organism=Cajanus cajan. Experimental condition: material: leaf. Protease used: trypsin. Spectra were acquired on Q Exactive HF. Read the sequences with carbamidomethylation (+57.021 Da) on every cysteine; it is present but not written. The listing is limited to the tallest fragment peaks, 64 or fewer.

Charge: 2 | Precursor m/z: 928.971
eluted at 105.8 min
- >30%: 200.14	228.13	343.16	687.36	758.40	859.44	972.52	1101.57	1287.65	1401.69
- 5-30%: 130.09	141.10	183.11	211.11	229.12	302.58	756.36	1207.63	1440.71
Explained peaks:
ion	m/z
y6	687.36
y7	758.40
y8	859.44
y9	972.52
y10	1101.57
y11	1287.65
y12	1401.69
b2	228.13
b3	343.16
b6	756.36
b2-NH3	211.11
a2	200.14
internal LD	229.12
Possible peptides:
* NLDLNWELTAPWTGAR | confident, 99%
Modified residues: none | Elemental formula: C84H125N23O25 | Intensity explained: 91% | Backbone bonds with an ion: 9 of 15 | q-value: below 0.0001 | From protein: soluble epoxide hydrolase (KK1_004411, A0A151STG6) | Protein's organism: Cajanus cajan | Order not shown by the fragments: N1-L2, P11-R16